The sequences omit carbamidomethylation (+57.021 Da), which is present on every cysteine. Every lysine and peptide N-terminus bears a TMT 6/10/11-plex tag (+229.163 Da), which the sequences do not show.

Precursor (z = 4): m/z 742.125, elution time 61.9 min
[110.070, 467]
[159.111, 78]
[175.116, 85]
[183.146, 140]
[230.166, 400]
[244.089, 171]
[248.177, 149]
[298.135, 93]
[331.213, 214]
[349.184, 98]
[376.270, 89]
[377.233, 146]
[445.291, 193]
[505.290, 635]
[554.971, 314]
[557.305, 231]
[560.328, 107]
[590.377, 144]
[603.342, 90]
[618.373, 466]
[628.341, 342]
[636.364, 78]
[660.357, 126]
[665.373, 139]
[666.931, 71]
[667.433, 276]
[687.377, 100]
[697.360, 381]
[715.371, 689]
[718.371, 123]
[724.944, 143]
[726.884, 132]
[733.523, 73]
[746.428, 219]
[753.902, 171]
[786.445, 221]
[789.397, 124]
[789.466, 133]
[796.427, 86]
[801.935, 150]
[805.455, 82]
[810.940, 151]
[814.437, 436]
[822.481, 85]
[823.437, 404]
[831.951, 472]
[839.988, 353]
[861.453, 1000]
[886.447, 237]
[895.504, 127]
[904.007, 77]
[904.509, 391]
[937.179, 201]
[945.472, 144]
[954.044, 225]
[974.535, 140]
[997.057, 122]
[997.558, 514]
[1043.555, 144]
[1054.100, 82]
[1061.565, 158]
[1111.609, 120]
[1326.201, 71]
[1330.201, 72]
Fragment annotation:
- 175.116: y(1)
- 822.481: y(7)
- 726.884: y(12)²⁺
- 831.951: y(14)²⁺
- 554.971: y(14)³⁺
- 331.213: b(1)
- 557.305: b(3)
- 628.341: b(4)
- 715.371: b(5)
- 814.437: b(6)
- 805.455: y(7)-NH3
- 718.371: y(12)-NH3²⁺
- 823.437: y(14)-NH3²⁺
- 945.472: y(16)-NH3²⁺
- 697.360: b(5)-H2O
- 796.427: b(6)-H2O
- 687.377: a(5)
- 786.445: a(6)
- 298.135: int PEA
- 230.166: intact tag
Best hit: TPEASVMNEDPISNLCRPPLRSPR
Conf.: highly likely
Chemical formula: C122[13C]4H210N37[15N]O40S2; Calculated monoisotopic mass: 2964.5113 Da; Share of listed intensity explained: 36%; Cleavages seen: 9 of 23; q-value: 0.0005; Protein: Torsin-1A-interacting protein 1 (Tor1aip1, Q921T2); Residues: 180-203; Taxon: Mus musculus; Neutral mass: 2964.471 Da

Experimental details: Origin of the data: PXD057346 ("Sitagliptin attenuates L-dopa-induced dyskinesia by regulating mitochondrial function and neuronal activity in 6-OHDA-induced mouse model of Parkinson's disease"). Biological source: Mus musculus. Conditions of this sample: run type: fraction series; material: striatum; mixed conditions: vehicle + L-dopa and sitagliptin + L-dopa; fraction: fraction 01. Protein cleavage by trypsin. Acquired on Orbitrap Exploris 240 with HCD.